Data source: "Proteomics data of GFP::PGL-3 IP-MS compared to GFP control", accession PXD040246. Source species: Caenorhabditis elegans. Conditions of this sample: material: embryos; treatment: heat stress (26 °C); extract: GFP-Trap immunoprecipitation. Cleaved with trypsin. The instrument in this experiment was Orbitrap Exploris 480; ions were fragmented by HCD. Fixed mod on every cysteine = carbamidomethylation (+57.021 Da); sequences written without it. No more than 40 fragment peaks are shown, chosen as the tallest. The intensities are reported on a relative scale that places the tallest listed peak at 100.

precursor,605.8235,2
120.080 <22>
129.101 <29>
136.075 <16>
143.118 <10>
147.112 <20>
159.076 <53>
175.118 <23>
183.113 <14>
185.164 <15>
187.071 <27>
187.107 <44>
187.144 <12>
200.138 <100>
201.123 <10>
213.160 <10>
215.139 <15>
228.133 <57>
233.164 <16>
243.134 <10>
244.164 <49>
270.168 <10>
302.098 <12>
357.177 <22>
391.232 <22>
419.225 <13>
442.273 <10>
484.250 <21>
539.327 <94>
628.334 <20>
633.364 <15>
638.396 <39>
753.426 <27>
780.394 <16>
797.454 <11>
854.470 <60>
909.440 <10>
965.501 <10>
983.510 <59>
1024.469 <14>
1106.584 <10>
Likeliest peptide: NLETDVPPGIR
ID confidence: almost certain, 99%
Formula: C52H87N15O18
Precursor error: -2.4 ppm
Intensity explained: 53%
Bonds covered: 7 of 10
Precursor neutral mass: 1209.632 Da
Peaks accounted for:
| m/z | ion |
|---|---|
| 175.118 | y1 |
| 442.273 | y4 |
| 539.327 | y5 |
| 270.168 | y5++ |
| 638.396 | y6 |
| 753.426 | y7 |
| 854.470 | y8 |
| 983.510 | y9 |
| 228.133 | b2 |
| 357.177 | b3 |
| 419.225 | y8-NH3++ |
| 965.501 | y9-H2O |
| 200.138 | a2 |
| 215.139 | int(LE-CO) |
| 243.134 | int(LE) |